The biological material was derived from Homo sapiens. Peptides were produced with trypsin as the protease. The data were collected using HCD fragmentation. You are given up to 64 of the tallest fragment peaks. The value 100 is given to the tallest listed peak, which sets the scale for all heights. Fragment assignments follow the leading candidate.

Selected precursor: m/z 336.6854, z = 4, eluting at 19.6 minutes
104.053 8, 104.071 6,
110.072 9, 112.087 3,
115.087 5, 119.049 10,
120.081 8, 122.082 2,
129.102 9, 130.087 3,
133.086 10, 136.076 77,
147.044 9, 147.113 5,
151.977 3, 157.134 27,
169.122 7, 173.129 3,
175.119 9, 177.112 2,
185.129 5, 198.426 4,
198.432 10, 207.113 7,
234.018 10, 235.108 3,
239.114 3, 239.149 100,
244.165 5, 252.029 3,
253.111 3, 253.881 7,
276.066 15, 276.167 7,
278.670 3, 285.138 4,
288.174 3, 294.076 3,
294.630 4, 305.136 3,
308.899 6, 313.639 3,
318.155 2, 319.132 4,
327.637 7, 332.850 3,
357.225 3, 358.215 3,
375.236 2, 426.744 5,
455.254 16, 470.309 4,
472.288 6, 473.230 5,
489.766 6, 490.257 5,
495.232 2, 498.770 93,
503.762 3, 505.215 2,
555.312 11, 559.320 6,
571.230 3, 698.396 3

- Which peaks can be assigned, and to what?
  110.072 is imm H, 112.087 is imm R-NH3, 136.076 is imm Y, 157.134 is int AL-CO, 175.119 is y1, 185.129 is int AL, 207.113 is a2, 235.108 is b2, 276.167 is y2, 332.850 is y9+++, 357.225 is y3-H2O, 358.215 is y6++, 375.236 is y3, 426.744 is y7++, 455.254 is y8++, 472.288 is y4, 489.766 is y9-H2O++, 490.257 is y9-NH3++, 498.770 is y9++, 555.312 is y10++, 559.320 is y5, 698.396 is y6-NH3

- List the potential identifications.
  YALSGHRSPVTR, probability 99%

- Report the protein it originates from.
  Platelet-activating factor acetylhydrolase IB subunit beta (PAFAH1B1, P43034), residues 102 to 113.

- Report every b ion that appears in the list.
  b2.

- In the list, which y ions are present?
  y1, y2, y3, y4, y5, y6, y7, y8, y9 and y10.